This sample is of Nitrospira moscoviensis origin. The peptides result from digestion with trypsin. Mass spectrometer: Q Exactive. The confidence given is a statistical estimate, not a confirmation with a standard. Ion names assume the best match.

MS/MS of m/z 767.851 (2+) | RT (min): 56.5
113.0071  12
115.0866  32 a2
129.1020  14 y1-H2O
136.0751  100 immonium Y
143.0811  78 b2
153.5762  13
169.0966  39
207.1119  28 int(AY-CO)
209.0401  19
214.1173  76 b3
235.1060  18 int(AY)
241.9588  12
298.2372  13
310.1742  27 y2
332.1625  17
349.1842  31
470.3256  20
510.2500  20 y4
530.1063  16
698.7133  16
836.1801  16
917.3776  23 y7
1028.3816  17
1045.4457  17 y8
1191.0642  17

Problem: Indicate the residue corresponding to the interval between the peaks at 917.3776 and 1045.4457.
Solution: The interval measures 128.0681 and matches glutamine (Q), residue mass 128.0586.

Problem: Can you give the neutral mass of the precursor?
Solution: 1533.687 Da. Working: subtract the proton mass 1.00728 from the m/z, then multiply by 2.

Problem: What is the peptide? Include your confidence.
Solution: AAAYIQDYEAEYK (prob. 0.99)